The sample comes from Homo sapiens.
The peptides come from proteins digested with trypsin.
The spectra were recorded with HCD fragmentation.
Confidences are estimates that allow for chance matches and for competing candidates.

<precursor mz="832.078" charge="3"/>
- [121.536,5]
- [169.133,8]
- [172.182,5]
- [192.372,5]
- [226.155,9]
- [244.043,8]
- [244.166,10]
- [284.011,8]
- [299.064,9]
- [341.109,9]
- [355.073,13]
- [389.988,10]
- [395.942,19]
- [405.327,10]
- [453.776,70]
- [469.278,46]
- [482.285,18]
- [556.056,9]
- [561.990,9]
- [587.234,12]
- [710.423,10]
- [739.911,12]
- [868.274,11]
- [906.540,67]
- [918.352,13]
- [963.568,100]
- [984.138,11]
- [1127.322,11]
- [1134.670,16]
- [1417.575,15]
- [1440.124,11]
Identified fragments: y(2)-H2O (226.155), y(2) (244.166), b(3)-H2O (341.109), y(8)^2 (453.776), y(4) (469.278), y(9)^2 (482.285), b(5) (587.234), y(6) (710.423), y(8) (906.540), y(9) (963.568), b(13) (1417.575)
Candidates:
* EDNDLDSQVSQEGLGPVLQPQPK isolated at M+1 (0.90)
Elemental formula: C105H169N29O41
Precursor neutral mass: 2493.212 Da (M+1 peak)